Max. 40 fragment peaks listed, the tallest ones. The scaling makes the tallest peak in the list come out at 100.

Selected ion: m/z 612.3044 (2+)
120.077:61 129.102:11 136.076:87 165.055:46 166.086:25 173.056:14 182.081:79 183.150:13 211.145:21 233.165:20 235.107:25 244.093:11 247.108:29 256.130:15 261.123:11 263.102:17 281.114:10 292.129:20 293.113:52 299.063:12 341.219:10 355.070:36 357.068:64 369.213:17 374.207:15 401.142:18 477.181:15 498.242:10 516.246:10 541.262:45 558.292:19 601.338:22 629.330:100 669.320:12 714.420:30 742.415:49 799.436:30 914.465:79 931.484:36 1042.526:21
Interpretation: LPYPSALGDQY
Estimated confidence: secure
Elemental formula: C57H82N12O18; Monoisotopic mass: 1222.5870 Da; Explained intensity: 62%; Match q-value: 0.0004; Protein: Zinc finger protein 343 (ZNF343, Q6P1L6); Residues: 3-13; Species: Homo sapiens; Neutral mass: 1222.594 Da
Fragment ions:
136.076 Imm-Y
173.056 internal GD
182.081 y1
183.150 a2
211.145 b2
244.093 internal DQ
256.130 internal PSA
261.123 internal PY
292.129 y2-H2O
293.113 y2-NH3
369.213 internal PSAL
374.207 b3
516.246 internal PYPSA
541.262 internal PSALGD
558.292 b5
601.338 a6
629.330 b6
714.420 a7
742.415 b7
799.436 b8
914.465 b9
1042.526 b10

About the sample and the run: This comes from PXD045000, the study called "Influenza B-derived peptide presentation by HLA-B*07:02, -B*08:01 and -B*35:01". Source species: Homo sapiens. Experimental condition: strain: C1R.B*35:01; material: B-lymphoblastoid cells; genotype: transfected with HLA-B*35:01; treatment: uninfected; extract: HLA class I peptides immunopurified with W6/32 antibody; fraction: pool 9. Take into account that no protease digestion was applied to these peptides. Instrument | Q Exactive.